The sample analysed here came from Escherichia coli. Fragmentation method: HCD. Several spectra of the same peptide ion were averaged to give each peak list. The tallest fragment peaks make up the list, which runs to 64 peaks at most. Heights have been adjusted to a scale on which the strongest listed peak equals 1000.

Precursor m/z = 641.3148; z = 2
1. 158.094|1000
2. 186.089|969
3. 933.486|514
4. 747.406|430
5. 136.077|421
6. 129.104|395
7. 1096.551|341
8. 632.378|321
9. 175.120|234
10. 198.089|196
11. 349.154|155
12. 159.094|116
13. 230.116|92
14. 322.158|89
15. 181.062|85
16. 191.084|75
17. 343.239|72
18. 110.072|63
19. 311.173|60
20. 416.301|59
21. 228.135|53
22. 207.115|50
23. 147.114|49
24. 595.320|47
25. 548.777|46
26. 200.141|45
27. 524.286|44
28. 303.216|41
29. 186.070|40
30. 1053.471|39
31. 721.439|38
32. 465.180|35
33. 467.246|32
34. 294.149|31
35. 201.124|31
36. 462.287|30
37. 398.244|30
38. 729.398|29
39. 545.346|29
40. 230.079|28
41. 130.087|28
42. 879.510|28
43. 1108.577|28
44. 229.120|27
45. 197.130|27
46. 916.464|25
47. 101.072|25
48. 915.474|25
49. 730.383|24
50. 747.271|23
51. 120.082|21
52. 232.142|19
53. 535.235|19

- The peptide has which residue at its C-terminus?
  R, arginine.

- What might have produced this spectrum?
  (+57.02)-GAYWDSEIKR (confidence 99%)

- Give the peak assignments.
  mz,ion
158.09,a2
186.09,b2
933.49,y7
747.41,y6
136.08,Y immonium
1096.55,y8
632.38,y5
175.12,y1
349.15,b3
159.09,W immonium
416.30,y3
548.78,y8²⁺
303.22,y2
465.18,int(YWD)
467.25,y7²⁺
729.40,y6-H2O
545.35,y4
916.46,y7-NH3
915.47,y7-H2O
730.38,y6-NH3
535.24,b4

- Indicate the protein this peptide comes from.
  Bifunctional protein PutA (putA, P09546), residues 435 to 444.

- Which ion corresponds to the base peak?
  m/z: 158.094 | Ion: a2 | Description: the first 2 residues (GA), charge 1+, minus CO